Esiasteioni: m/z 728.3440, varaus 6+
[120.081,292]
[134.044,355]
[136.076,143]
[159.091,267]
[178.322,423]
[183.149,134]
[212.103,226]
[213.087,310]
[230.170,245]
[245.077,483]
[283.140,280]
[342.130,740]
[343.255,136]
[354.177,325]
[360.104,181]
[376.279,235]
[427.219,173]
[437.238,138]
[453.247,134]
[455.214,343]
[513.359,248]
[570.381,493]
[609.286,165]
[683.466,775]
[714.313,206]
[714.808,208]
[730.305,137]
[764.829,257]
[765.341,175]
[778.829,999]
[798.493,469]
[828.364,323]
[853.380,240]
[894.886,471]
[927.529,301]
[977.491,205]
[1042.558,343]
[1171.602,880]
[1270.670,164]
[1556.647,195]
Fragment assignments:
134.04,y1
894.89,y16 2+
343.26,b1
513.36,b3
570.38,b4
683.47,b5
798.49,b6
927.53,b7
1042.56,b8
1171.60,b9
1270.67,b10
283.14,int PNA
342.13,int PDE
354.18,int PNAA
360.10,int DED
437.24,int EIPP
453.25,int PNAAV
455.21,int PDEI
609.29,int PPLEGD
230.17,whole tag
What it could be: {"(tmt)-LGLGIDEDEVAAEEPNAAVPDEIPPLEGDEDASRMEEVD": 0.90}
Mods: a TMT 6/10/11-plex tag on the N-terminus
Chemical formula: C181[13C]4H291N44[15N]O74S
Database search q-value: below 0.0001
Neutral mass: 4364.020 Da
Order not fixed by the main ion series: G2-L3, A11-I23, P24-V38

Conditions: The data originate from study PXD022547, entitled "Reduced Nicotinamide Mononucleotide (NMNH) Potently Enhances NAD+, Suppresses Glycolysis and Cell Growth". The sample is from Homo sapiens. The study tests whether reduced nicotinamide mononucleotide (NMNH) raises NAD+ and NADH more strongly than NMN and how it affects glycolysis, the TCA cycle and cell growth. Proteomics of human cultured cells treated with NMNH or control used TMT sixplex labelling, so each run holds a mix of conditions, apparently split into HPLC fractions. Sample details: material: cultured cells. For digestion, trypsin was used. Spectra from Orbitrap Fusion Lumos, fragmentation method HCD.